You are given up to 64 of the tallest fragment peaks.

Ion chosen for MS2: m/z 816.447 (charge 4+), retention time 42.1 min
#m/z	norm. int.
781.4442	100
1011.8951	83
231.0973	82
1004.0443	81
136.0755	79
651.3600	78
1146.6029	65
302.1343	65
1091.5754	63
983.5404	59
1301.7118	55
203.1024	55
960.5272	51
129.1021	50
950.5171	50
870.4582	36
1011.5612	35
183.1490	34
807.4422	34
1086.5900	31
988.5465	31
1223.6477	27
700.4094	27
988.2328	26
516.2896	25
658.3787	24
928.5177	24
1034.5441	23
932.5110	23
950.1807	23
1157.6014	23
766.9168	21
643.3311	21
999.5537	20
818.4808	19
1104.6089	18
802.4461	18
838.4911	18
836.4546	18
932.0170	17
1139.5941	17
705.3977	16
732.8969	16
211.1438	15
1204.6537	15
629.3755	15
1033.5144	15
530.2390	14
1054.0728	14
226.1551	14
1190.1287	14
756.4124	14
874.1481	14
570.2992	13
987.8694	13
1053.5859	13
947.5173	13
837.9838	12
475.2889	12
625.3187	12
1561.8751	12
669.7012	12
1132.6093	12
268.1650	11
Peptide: TEALDLIKDGTVSGGMIPKIHSAIDALNAGVR 99%
Modified residues: none | Chemical formula: C141H240N40O46S | Calculated monoisotopic mass: 3261.7391 Da | Intensity explained: 60% | Cleavages seen: 20 of 31 | Protein's organism: Akkermansia muciniphila | Precursor neutral mass: 3261.759 Da
Interpreted peaks:
* 183.1490 = internal-IP-CO
* 203.1024 = a2
* 211.1438 = internal-IP
* 226.1551 = internal-PK
* 231.0973 = b2
* 302.1343 = b3
* 516.2896 = y5
* 530.2390 = b5
* 570.2992 = b11-H2O 2+
* 625.3187 = b6-H2O
* 629.3755 = y6
* 643.3311 = b6
* 669.7012 = y20 3+
* 700.4094 = y7
* 756.4124 = b7
* 781.4442 = y15 2+
* 836.4546 = y25 3+
* 837.9838 = y16 2+
* 838.4911 = y16 2+ isotope
* 874.1481 = y26 3+
* 928.5177 = y9
* 932.0170 = y18 2+
* 932.5110 = y18 2+ isotope
* 950.1807 = y28 3+
* 950.5171 = y28 3+ isotope
* 960.5272 = y19 2+
* 987.8694 = y29 3+
* 1004.0443 = y20 2+
* 1011.5612 = y30 3+
* 1011.8951 = y30 3+ isotope
* 1053.5859 = y21 2+
* 1086.5900 = y11
* 1132.6093 = b22 2+
* 1139.5941 = b11-H2O
* 1157.6014 = b11
* 1190.1287 = y24 2+
* 1223.6477 = y12
* 1301.7118 = y26-H2O 2+
* 1561.8751 = y15

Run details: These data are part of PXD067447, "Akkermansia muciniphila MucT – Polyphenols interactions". Taxon: Akkermansia muciniphila ATCC BAA-835. Sample conditions: strain: MucT (ATCC BAA-835); material: cells; medium: basal medium; treatment: vehicle control; time: 12 h. Peptides were generated by digestion with trypsin. Spectra were acquired by HCD fragmentation; the instrument was Orbitrap Exploris 480.